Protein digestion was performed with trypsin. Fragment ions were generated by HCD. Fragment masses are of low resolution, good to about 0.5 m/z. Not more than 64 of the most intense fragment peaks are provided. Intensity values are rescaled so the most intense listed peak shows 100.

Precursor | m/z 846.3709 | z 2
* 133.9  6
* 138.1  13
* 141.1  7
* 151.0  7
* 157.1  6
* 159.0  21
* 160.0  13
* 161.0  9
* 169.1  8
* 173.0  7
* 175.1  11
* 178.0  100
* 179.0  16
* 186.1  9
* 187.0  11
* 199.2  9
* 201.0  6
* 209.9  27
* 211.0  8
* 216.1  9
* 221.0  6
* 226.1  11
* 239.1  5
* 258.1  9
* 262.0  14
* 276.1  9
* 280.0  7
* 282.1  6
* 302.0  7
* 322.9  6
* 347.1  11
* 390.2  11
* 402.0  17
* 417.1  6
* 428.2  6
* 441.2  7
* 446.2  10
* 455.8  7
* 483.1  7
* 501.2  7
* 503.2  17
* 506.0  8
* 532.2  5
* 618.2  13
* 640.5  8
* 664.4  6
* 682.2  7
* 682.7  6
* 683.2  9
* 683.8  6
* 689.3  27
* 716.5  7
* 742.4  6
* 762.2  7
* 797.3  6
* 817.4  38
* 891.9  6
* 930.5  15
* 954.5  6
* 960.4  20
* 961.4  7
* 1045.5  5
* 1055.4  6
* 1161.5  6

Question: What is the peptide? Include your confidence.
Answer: {"DGEDDDDIKADITNR": 0.99}

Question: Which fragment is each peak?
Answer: 157.1 = y1-H2O | 173.0 = b2 | 175.1 = y1 | 302.0 = b3 | 390.2 = y3 | 417.1 = b4 | 503.2 = y4 | 532.2 = b5 | 618.2 = y5 | 689.3 = y6 | 762.2 = b7 | 817.4 = y7 | 930.5 = y8 | 1045.5 = y9

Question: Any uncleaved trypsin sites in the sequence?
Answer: Yes, 1: after K9.

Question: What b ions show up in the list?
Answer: b2, b3, b4, b5 and b7.